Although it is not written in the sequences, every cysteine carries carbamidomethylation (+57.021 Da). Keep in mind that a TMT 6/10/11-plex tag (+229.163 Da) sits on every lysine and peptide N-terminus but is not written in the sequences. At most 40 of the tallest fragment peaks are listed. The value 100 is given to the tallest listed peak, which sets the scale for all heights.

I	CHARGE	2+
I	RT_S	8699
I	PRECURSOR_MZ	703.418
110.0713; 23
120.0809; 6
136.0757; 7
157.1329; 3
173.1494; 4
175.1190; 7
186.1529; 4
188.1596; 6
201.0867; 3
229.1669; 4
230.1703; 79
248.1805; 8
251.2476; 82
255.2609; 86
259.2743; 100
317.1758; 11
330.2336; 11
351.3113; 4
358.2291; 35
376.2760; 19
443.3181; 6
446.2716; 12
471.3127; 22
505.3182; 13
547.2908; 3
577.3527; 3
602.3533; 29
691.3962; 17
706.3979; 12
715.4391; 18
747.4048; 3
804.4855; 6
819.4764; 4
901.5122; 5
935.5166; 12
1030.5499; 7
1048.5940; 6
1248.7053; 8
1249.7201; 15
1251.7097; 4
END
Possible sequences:
  QIMLWEK [99%]
Chemical formula: C60[13C]8H110N12[15N]2O15S
Theoretical neutral mass: 1404.8205 Da
Explained intensity: 40%
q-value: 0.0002
From protein: Coiled-coil domain-containing protein 40 (MGAL_10B003440, A0A8B6EYH3)
Protein's organism: Mytilus galloprovincialis
Observed mass: 1404.821 Da
Assignments:
230.17 whole tag
330.23 a1
358.23 b1
376.28 y1
443.32 a2
471.31 b2
505.32 y2
602.35 b3
691.40 y3
715.44 b4
804.49 y4
901.51 b5
935.52 y5
1030.55 b6
1048.59 y6

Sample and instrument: The material is from Mytilus galloprovincialis. The sample: run type: fraction series; material: gills; mixed conditions: control, solvent control (acetone) and TDCPP 10 µg/L at 7 and 28 days; extract: high pH reversed-phase peptide fraction; fraction: fraction 7. The enzyme used for digestion was trypsin. Instrument = LTQ Orbitrap Elite.